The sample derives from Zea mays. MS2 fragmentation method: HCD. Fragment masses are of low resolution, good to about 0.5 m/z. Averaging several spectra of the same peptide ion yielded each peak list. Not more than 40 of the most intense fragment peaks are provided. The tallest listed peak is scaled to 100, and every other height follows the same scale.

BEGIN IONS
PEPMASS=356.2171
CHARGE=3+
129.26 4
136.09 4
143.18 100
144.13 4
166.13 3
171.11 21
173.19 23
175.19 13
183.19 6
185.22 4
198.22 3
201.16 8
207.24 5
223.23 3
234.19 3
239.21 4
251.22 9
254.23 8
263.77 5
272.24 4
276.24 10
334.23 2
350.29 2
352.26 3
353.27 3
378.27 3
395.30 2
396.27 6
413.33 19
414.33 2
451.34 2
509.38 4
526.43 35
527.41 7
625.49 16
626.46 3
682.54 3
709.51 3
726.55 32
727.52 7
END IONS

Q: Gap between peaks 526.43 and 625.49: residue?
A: Measured gap 99.06 versus residue mass 99.07: a match to valine (V).

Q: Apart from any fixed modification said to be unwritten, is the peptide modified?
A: None to report.

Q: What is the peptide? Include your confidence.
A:
#1 GLAVTVLHTR: confident, 99%

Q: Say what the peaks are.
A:
* 143.18 = a2
* 171.11 = b2
* 175.19 = y1
* 207.24 = y3++
* 263.77 = y4++
* 276.24 = y2
* 395.30 = y3-H2O
* 413.33 = y3
* 414.33 = y3 isotope
* 509.38 = y4-NH3
* 526.43 = y4
* 527.41 = y4 isotope
* 625.49 = y5
* 626.46 = y5 isotope
* 709.51 = y6-NH3
* 726.55 = y6
* 727.52 = y6 isotope

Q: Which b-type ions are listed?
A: b2.

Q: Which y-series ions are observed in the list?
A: y1, y2, y3, y4, y5 and y6.

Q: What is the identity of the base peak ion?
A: m/z 143.18 is a2: the first 2 residues (GL), charge 1+, minus CO.

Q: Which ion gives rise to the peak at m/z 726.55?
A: What appears at m/z 726.55 is y6, namely the last 6 residues (TVLHTR), charge 1+.